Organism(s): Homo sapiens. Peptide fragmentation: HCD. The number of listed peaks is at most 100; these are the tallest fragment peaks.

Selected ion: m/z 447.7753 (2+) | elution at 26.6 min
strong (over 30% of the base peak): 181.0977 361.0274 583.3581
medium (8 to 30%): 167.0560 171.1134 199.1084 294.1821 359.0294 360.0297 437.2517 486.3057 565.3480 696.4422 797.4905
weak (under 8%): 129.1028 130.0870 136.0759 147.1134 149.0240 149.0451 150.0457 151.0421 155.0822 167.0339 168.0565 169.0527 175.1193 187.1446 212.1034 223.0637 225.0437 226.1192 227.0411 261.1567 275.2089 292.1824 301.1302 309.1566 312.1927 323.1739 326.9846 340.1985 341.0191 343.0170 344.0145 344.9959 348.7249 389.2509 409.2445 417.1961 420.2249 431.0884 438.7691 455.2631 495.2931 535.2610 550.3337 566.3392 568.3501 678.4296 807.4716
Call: PTIPPNKK
How sure: 99%
Alternative assignments: nothing close
Chemical formula: C41H71N11O11
Calculated mass: 893.5335 Da
Mass error: +2.9 ppm
Backbone bonds with an ion: 7 of 7
From protein: DNA-binding protein inhibitor ID-4 (ID4, P47928)
Residues the ladder does not order: none
Annotated peaks: y1-H2O (129.1028), y1-NH3 (130.0870), y1 (147.1134), a2 (171.1134), b2-H2O (181.0977), b2 (199.1084), int PN (212.1034), y2 (275.2089), y5 2+ (292.1824), b3-H2O (294.1821), int PPN (309.1566), b3 (312.1927), int PNK (340.1985), y6 2+ (348.7249), y3 (389.2509), b4 (409.2445), int PPNK (437.2517), prec-H2O 2+ (438.7691), y4 (486.3057), y5 (583.3581), y6 (696.4422), y7 (797.4905)